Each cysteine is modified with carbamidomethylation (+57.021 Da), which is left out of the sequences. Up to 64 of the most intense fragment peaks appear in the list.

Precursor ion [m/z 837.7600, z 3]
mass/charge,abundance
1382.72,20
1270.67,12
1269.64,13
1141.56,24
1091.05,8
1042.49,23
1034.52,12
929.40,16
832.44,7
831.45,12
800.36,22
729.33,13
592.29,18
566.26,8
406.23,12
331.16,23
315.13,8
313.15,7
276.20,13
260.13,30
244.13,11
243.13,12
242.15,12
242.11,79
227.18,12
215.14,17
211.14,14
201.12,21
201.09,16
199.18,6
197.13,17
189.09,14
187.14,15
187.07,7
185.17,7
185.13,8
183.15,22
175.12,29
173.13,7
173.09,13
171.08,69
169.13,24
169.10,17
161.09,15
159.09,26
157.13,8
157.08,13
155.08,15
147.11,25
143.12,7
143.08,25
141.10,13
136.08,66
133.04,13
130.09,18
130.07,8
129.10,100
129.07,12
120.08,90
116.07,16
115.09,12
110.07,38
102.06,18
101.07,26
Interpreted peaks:
| m/z | ion |
|---|---|
| 147.11 | y(1) +K |
| 406.23 | y(4) +TSA |
| 566.26 | y(5) +C |
| 729.33 | y(6) +Y |
| 800.36 | y(7) +A |
| 929.40 | y(8) +E |
| 1042.49 | y(9) +I |
| 1141.56 | y(10) +V |
| 1269.64 | y(11) +K |
| 1382.72 | y(12) +L |
| 1034.52 | y(18)(2+) |
| 1091.05 | y(19)(2+) +L |
| 189.09 | b(2) +ST |
| 260.13 | b(3) +A |
| 331.16 | b(4) +A |
| 129.10 | y(1)-18 |
| 130.09 | y(1)-17 |
| 201.12 | y(2)-17 |
| 171.08 | b(2)-18 |
| 242.11 | b(3)-18 |
| 313.15 | b(4)-18 |
| 161.09 | a(2) |
| 115.09 | AA-28 internal |
| 143.08 | AA internal |
| 155.08 | TA-18 internal |
| 157.13 | AL-28 internal |
| 173.09 | TA internal |
| 185.13 | AL internal |
| 187.07 | DA internal |
| 199.18 | IL-28 internal |
| 201.09 | EA internal |
| 215.14 | LE-28 internal |
| 227.18 | IL internal |
| 242.15 | QI internal |
| 243.13 | LE internal |
| 244.13 | TAA internal |
| 315.13 | DAQ internal |
| 101.07 | immonium Q |
| 102.06 | immonium E |
| 133.04 | immonium C(cam) |
| 136.08 | immonium Y |
Candidates, best first: {"STAALEEDAQILKVIEAYCTSAK": "secure"}
Theoretical neutral mass: 2510.2574 Da
Precursor mass error: +0.3 ppm
Protein: Rho guanine nucleotide exchange factor 7 (ARHGEF7, Q14155)
Protein positions: 703-725
Protein's organism: Homo sapiens
Neutral mass: 2510.258 Da

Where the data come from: The sample was sourced from Homo sapiens. Conditions of this sample: material: peripheral blood mononuclear cells; treatment: inflammatory stimulation; extract: cytoplasmic protein fraction; method: Q Exactive, shotgun LC-MS/MS. Digestion of the proteins employed trypsin. The method of fragmentation was HCD.